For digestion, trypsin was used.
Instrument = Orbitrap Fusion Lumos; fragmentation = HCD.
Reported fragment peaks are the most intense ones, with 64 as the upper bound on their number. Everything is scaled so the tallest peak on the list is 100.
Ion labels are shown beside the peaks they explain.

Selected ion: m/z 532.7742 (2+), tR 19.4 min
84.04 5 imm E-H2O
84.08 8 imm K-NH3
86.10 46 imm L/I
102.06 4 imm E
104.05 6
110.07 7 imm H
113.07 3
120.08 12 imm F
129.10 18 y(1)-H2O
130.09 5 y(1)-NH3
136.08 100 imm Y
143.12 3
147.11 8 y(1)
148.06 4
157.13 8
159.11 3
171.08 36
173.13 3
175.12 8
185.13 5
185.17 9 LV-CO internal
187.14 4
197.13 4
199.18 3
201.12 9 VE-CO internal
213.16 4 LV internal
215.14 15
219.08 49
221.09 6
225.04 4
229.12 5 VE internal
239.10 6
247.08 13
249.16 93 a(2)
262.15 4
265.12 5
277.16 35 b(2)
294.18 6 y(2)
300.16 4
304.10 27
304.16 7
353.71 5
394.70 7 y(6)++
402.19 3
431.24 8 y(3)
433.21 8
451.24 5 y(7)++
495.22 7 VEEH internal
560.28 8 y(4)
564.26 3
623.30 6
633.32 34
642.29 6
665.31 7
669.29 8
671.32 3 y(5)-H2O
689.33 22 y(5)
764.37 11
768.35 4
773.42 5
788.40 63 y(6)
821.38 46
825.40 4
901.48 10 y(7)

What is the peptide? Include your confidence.
1. YLVEEHFK - near certain

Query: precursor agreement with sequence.
Theoretical m/z = 532.7742, thus error = 0.0 ppm.

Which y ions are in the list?
y1, y2, y3, y4, y5, y6 and y7.

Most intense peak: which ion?
m/z 136.08 represents imm Y, namely the immonium ion of tyrosine.

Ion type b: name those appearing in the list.
b2.